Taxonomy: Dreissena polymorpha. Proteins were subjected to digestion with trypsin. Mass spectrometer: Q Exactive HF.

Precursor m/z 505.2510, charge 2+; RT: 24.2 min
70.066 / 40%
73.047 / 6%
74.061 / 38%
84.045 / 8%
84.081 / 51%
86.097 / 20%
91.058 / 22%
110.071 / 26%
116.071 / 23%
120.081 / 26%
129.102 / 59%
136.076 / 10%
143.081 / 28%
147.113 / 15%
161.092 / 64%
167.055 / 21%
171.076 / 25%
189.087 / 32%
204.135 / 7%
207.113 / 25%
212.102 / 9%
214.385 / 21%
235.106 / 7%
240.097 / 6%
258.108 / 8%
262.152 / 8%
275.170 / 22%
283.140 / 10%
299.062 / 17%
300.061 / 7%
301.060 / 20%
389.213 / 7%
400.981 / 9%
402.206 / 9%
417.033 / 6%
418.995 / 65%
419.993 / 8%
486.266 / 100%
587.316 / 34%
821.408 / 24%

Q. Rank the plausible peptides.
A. TSSFTPNAGK 0.99

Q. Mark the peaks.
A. {"y1": 147.113, "y2": 204.135, "y3": 275.170, "y4": 389.213, "y5": 486.266, "y6": 587.316, "y8": 821.408, "b2": 189.087, "y1-H2O": 129.102, "y8-H2O^2+": 402.206, "b2-H2O": 171.076, "b3-H2O": 258.108, "a1": 74.061, "a2": 161.092, "SF-CO internal": 207.113, "PN internal": 212.102, "SF internal": 235.106, "PNA internal": 283.140, "imm(P)": 70.066, "imm(K-NH3)": 84.081, "imm(F)": 120.081}